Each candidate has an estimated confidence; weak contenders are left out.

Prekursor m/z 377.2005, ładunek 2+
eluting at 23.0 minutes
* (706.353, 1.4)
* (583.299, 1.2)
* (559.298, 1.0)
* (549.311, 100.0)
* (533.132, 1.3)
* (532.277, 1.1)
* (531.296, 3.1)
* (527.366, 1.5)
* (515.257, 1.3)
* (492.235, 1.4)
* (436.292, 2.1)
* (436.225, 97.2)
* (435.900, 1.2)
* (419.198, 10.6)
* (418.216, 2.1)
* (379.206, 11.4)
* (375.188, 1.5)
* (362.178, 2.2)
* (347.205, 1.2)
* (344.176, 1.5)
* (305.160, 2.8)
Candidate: GFIGGFR (high)
Error: -13.9 ppm; Bonds covered: 3 of 6; Protein: Mitochondrial phosphate carrier protein (PDIGIT_LOCUS9679, A0A9W4XT27); Protein's organism: Periconia digitata; Precursor neutral mass: 752.386 Da
Annotation:
ion	m/z
y2-NH3	305.160
y3-NH3	362.178
y3	379.206
y4-NH3	419.198
y4	436.225
y5	549.311

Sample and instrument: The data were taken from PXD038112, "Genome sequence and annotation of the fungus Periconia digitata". The sample is from Periconia digitata. The sample: strain: Y3 (CNCM I-4278); material: mycelium. Protein cleavage by trypsin. Source instrument: timsTOF Pro.